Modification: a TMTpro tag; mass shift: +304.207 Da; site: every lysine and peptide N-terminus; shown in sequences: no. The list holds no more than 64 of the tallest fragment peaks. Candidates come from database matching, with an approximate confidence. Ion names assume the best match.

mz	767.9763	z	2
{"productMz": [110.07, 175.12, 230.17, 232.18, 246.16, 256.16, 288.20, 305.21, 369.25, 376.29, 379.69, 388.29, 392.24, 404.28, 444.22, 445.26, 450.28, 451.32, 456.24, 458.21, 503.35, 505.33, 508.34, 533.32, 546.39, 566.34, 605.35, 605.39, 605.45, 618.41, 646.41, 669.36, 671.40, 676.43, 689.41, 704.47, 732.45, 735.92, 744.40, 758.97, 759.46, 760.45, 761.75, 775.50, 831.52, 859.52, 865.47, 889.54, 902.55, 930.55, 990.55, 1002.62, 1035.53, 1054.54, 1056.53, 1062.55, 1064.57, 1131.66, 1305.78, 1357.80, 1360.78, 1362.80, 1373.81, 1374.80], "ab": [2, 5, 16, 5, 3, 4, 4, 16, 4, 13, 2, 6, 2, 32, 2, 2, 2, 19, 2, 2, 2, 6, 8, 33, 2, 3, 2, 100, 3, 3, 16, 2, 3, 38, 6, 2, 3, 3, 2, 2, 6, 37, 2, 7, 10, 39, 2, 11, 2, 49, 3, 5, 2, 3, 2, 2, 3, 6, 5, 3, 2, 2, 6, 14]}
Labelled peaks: {"y1": 451.32, "y2": 508.34, "y3": 605.39, "y4": 676.43, "y5": 775.50, "y6": 889.54, "y7": 1002.62, "y8": 1131.66, "b1": 404.28, "b2": 533.32, "b3": 646.41, "b4": 760.45, "b5": 859.52, "b6": 930.55, "a1": 376.29, "a2": 505.33, "a3": 618.41, "a4": 732.45, "a5": 831.52, "parent-18^2+": 758.97, "parent-17^2+": 759.46, "int EINV": 456.24, "intact tag": 305.21}
Leading candidate: VEINVAPGK, confident, 99%
Elemental formula: C57[13C]14H121N13[15N]4O19
Mass error: +0.3 ppm
Share of listed intensity explained: 77%
Bonds covered: 8 of 8
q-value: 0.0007
Specificity: one end was not made by the enzyme
Residues the ladder does not order: none

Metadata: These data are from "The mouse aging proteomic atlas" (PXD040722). The specimen is from Mus musculus. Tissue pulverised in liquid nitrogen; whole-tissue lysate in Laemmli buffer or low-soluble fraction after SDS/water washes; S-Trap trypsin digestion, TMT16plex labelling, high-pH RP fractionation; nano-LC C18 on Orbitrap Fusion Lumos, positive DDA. Proteins were cut into peptides with trypsin. The data come from Orbitrap Fusion Lumos.